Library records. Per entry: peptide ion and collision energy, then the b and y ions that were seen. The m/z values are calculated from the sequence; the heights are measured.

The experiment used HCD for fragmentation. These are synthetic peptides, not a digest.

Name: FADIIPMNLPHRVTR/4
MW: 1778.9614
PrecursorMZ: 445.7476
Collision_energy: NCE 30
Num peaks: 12
175.119 14 y1
219.113 7 b2
334.140 36 b3
383.228 18 y6^2
407.561 18 y10^3
439.770 8 y7^2
447.224 14 b4
496.791 34 y8^2
560.308 3 b5
562.311 34 y9^2
610.838 100 y10^2
667.380 2 y11^2

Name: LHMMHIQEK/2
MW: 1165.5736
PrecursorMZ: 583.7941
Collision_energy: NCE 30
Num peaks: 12
147.113 28 y1
251.150 90 b2
276.155 9 y2
382.191 28 b3
404.214 10 y3
513.231 9 b4
517.298 6 y4
527.252 100 y8^2
654.357 12 y5
785.397 41 y6
891.433 21 b7
916.438 90 y7

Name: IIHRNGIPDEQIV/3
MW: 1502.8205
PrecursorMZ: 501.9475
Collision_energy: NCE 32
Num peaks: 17
118.086 43 y1
227.175 7 b2
231.170 15 y2
346.204 8 b6^2
364.234 5 b3
402.746 23 b7^2
451.272 4 b8^2
508.785 30 b9^2
520.335 3 b4
573.307 39 b10^2
637.336 45 b11^2
691.400 10 b6
693.878 4 b12^2
804.484 100 b7
1016.564 8 b9
1145.606 17 b10
1273.665 7 b11

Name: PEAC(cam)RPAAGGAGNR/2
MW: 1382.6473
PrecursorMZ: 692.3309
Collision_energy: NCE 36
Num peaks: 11
175.119 24 y1
227.103 21 b2
298.140 15 b3
531.263 13 y6
579.283 71 y12^2
602.300 6 y7
614.271 22 b5
770.390 100 y9
910.420 4 b9
1095.500 5 b12
1209.543 13 b13

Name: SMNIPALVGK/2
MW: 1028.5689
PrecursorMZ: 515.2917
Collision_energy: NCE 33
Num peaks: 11
147.113 29 y1
204.134 12 y2
219.080 28 b2
303.203 18 y3
333.123 38 b3
416.287 9 y4
446.207 3 b4
487.324 8 y5
584.377 100 y6
697.461 13 y7
811.504 24 y8

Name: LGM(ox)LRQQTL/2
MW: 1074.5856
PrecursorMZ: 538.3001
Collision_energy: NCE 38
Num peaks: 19
132.102 56 y1
171.113 61 b2
233.150 82 y2
294.170 5 b5^2
318.148 58 b3
358.200 14 b6^2
422.229 10 b7^2
431.232 6 b4
453.247 6 y7^2
472.753 4 b8^2
489.267 9 y4
587.333 43 b5
645.368 83 y5
715.392 46 b6
758.452 100 y6
843.451 55 b7
905.487 19 y7
944.498 20 b8
962.509 77 y8

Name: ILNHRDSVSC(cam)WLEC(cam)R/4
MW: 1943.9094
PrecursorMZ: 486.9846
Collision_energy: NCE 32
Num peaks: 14
175.119 24 y1
227.175 13 b2
335.150 35 y2
418.722 7 b7^2
464.192 100 y3
468.257 16 b8^2
478.277 13 b4
511.773 15 b9^2
577.276 57 y4
591.788 33 b10^2
684.828 8 b11^2
763.356 8 y5
935.506 4 b8
1022.538 4 b9